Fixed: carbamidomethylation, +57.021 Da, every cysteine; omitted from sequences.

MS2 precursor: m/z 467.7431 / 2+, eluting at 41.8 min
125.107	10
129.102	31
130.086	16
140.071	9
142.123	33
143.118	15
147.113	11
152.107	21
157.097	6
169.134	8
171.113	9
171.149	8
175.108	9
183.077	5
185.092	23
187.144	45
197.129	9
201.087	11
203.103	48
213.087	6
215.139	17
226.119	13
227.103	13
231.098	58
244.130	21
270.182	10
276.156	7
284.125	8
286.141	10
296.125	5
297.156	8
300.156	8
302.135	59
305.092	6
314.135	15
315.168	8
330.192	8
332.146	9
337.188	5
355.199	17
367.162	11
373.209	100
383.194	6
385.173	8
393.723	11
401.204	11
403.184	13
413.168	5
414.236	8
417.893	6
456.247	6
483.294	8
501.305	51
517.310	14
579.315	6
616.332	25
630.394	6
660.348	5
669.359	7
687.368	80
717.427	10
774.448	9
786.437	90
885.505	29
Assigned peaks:
m/z 305.092: b3
m/z 517.310: y4
m/z 630.394: y5
m/z 717.427: y6
m/z 774.448: y7
Candidates, best first:
1) CGSLTLQR: 90%
Modifications: only the fixed ones | Monoisotopic mass: 933.4702 Da | Bond coverage: 4 of 7 | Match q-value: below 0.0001 | Protein match: mannose-6-phosphate isomerase (manA, O05898)

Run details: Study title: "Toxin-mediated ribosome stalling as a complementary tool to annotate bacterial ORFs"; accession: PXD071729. Species of origin: Mycobacterium tuberculosis H37Rv. Digested with trypsin. The instrument used was Orbitrap Eclipse.